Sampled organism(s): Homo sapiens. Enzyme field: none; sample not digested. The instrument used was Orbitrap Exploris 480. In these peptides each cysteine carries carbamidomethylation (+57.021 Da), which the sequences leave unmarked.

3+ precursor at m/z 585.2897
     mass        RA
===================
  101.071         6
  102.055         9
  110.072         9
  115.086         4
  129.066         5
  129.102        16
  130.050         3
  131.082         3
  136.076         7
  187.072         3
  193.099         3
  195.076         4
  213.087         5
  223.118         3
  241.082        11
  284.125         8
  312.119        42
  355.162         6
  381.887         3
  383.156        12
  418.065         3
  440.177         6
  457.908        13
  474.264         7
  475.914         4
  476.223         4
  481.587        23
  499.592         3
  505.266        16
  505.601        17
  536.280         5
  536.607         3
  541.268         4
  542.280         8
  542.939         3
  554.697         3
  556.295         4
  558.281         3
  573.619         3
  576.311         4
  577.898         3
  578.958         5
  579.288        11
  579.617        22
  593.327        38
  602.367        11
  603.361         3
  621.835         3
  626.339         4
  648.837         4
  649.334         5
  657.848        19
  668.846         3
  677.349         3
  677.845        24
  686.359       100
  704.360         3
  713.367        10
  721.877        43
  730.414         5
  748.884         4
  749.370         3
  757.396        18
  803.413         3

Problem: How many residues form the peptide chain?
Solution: Its length is 16 residues.

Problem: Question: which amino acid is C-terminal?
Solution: E (glutamate).

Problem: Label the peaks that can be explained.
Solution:
y4	474.264
y5	602.367
y6	730.414
y10²⁺	593.327
y11²⁺	657.848
y12²⁺	686.359
y13²⁺	721.877
y13³⁺	481.587
y14²⁺	757.396
y14³⁺	505.266
b2	241.082
b3	312.119
b4	383.156
b5	440.177
y1-H2O	130.050
y2-H2O	187.072
y11-H2O²⁺	648.837
y11-NH3²⁺	649.334
y12-H2O²⁺	677.349
y12-NH3²⁺	677.845
y13-NH3²⁺	713.367
y14-NH3²⁺	748.884
a2	213.087
a3	284.125
a4	355.162
precursor-H2O³⁺	579.288
precursor-NH3³⁺	579.617
int AG	129.066
imm. Q	101.071
imm. E	102.055
y14³⁺ M+1	505.601

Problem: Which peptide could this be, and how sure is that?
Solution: [-17.0265]-QEAAGEGRNQQKLRGE
Match confidence: 0.99